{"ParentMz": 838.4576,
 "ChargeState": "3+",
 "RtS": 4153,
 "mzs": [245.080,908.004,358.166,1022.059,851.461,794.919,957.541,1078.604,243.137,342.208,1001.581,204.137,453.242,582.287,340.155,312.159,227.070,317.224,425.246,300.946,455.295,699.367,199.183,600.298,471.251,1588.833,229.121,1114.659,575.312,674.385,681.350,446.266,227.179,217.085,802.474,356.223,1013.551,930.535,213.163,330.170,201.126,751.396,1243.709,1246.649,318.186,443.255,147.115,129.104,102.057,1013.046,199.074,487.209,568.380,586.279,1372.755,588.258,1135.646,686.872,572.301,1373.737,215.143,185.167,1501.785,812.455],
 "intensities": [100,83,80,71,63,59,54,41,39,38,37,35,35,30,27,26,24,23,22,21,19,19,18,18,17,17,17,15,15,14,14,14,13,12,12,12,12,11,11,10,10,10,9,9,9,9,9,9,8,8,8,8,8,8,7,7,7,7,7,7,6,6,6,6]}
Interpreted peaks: b2 (245.08), y16(2+) (908.00), b3 (358.17), y18(2+) (1022.06), y15(2+) (851.46), y14(2+) (794.92), y17(2+) (957.54), y19(2+) (1078.60), LE internal (243.14), DIL internal (342.21), y9 (1001.58), y2 (204.14), b4-H2O (453.24), b5-H2O (582.29), b3-H2O (340.16), b2-H2O (227.07), y3 (317.22), ILEV internal (455.30), b6 (699.37), IL-CO internal (199.18), b5 (600.30), b4 (471.25), y14 (1588.83), DI internal (229.12), y10 (1114.66), y5 (575.31), y6 (674.39), b6-H2O (681.35), y4 (446.27), IL internal (227.18), a2 (217.09), y7 (802.47), ILE internal (356.22), y18-NH3(2+) (1013.55), y8 (930.54), VL internal (213.16), a3 (330.17), IS internal (201.13), y13(2+) (751.40), y11 (1243.71), a4 (443.26), y1 (147.12), y1-H2O (129.10), a1 (102.06), y18-H2O(2+) (1013.05), y12 (1372.76), y12(2+) (686.87), a5 (572.30), LE-CO internal (215.14), VL-CO internal (185.17), y13 (1501.79), b7 (812.46)
Top candidate: EDILEVLISEEEIAQKVEELGK [0.99]
Mods: none
Calculated monoisotopic mass: 2512.3160 Da
Mass error: +13.9 ppm
Cleavages seen: 20 of 21
Protein: Hypoxanthine phosphoribosyltransferase (hpt, A0A1D2L0M0)
Precursor neutral mass: 2512.351 Da
Order taken from the database: E1-D2

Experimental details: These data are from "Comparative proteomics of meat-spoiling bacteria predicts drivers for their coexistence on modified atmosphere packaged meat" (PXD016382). Conditions of this sample: material: bacterial cells; medium: meat simulation medium; time: exponential growth phase. Digested with trypsin. Fragmentation: HCD; instrument: Q Exactive HF-X.